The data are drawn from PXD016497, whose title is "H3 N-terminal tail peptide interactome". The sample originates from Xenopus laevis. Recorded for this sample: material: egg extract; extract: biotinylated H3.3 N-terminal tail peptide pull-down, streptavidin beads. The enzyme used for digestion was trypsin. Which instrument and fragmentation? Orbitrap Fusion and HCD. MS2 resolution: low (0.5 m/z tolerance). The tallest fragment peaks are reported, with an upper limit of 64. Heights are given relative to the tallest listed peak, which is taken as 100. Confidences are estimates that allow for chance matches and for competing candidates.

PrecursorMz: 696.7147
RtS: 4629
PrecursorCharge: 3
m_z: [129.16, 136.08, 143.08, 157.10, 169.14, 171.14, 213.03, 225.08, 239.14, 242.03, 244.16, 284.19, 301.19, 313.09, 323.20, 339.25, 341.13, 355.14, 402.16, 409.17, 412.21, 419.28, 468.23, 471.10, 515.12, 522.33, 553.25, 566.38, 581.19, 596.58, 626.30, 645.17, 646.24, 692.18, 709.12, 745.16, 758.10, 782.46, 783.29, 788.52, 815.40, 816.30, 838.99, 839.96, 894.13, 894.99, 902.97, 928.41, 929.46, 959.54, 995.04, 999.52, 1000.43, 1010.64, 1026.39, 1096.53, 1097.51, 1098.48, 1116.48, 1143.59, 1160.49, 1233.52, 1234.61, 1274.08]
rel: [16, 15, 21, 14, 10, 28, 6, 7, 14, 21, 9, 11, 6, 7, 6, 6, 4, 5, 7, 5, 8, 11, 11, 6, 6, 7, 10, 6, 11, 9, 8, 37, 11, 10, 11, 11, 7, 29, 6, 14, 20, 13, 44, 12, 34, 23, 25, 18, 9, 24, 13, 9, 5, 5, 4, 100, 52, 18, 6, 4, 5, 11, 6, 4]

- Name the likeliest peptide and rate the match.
  VAIQLNDTHPALGIPELMR
Confidence in the match: very strong

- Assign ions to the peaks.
  - 143.08: a2+
- 157.10: y1-H2O+
- 171.14: b2+
- 284.19: b3+
- 323.20: y5++
- 402.16: y3-NH3+
- 412.21: b4+
- 419.28: y3+
- 581.19: b11++
- 645.17: y5+
- 646.24: y5+ isotope
- 782.46: y14++
- 815.40: y7+
- 816.30: y7+ isotope
- 838.99: y15++
- 894.13: y16-H2O++
- 902.97: y16++
- 928.41: y8+
- 929.46: y8+ isotope
- 959.54: y17++
- 995.04: y18++
- 999.52: y9+
- 1000.43: y9+ isotope
- 1096.53: y10+
- 1097.51: y10+ isotope
- 1143.59: b11-NH3+
- 1160.49: b11+
- 1233.52: y11+
- 1234.61: y11+ isotope